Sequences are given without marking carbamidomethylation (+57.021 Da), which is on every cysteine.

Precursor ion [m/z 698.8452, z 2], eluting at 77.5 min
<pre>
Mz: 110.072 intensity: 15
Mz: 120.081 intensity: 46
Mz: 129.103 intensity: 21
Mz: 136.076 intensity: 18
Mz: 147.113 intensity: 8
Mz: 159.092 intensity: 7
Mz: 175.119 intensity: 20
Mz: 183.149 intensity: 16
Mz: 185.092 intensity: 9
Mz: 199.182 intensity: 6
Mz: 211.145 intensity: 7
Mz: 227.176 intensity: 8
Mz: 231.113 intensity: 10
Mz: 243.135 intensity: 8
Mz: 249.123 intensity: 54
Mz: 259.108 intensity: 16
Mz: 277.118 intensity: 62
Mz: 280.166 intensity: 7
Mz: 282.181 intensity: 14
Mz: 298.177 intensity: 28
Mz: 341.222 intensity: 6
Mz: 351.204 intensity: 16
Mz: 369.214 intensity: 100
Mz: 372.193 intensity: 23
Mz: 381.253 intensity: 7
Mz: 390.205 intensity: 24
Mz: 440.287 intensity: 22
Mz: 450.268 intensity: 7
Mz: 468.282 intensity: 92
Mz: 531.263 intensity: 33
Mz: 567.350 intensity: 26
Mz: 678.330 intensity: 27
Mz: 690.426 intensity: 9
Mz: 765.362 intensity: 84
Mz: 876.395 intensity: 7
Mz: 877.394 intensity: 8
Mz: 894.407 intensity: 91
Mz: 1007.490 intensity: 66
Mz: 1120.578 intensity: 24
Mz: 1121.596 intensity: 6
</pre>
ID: EFLLESFGNQGR - firm
Modifications: none; Formula: C62H93N17O20; Theoretical neutral mass: 1395.6783 Da; Explained intensity: 57%; Bonds covered: 7 of 11; Species: Solanum lycopersicum; Order not fixed by the main ion series: E1-F2, G8-G11
Identified fragments:
<pre>
Mz: 110.072 intensity: 15 assignment: ?
Mz: 120.081 intensity: 46 assignment: immonium F
Mz: 129.103 intensity: 21 assignment: ?
Mz: 136.076 intensity: 18 assignment: ?
Mz: 147.113 intensity: 8 assignment: ?
Mz: 159.092 intensity: 7 assignment: ?
Mz: 175.119 intensity: 20 assignment: y1
Mz: 183.149 intensity: 16 assignment: ?
Mz: 185.092 intensity: 9 assignment: ?
Mz: 199.182 intensity: 6 assignment: int. LL-CO
Mz: 211.145 intensity: 7 assignment: ?
Mz: 227.176 intensity: 8 assignment: int. LL
Mz: 231.113 intensity: 10 assignment: ?
Mz: 243.135 intensity: 8 assignment: int. LE
Mz: 249.123 intensity: 54 assignment: a2
Mz: 259.108 intensity: 16 assignment: b2-H2O
Mz: 277.118 intensity: 62 assignment: b2
Mz: 280.166 intensity: 7 assignment: ?
Mz: 282.181 intensity: 14 assignment: ?
Mz: 298.177 intensity: 28 assignment: ?
Mz: 341.222 intensity: 6 assignment: ?
Mz: 351.204 intensity: 16 assignment: ?
Mz: 369.214 intensity: 100 assignment: ?
Mz: 372.193 intensity: 23 assignment: b3-H2O
Mz: 381.253 intensity: 7 assignment: ?
Mz: 390.205 intensity: 24 assignment: b3
Mz: 440.287 intensity: 22 assignment: ?
Mz: 450.268 intensity: 7 assignment: ?
Mz: 468.282 intensity: 92 assignment: ?
Mz: 531.263 intensity: 33 assignment: y5
Mz: 567.350 intensity: 26 assignment: ?
Mz: 678.330 intensity: 27 assignment: y6
Mz: 690.426 intensity: 9 assignment: ?
Mz: 765.362 intensity: 84 assignment: y7
Mz: 876.395 intensity: 7 assignment: y8-H2O
Mz: 877.394 intensity: 8 assignment: ?
Mz: 894.407 intensity: 91 assignment: y8
Mz: 1007.490 intensity: 66 assignment: y9
Mz: 1120.578 intensity: 24 assignment: y10
Mz: 1121.596 intensity: 6 assignment: ?
</pre>

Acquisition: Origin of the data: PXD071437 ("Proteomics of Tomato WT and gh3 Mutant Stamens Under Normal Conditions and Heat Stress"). organism=Solanum lycopersicum. Recorded for this sample: strain: Micro-Tom; material: stamens from 10 mm floral buds. Proteins were proteolysed with trypsin. Note that the instrument was Q Exactive.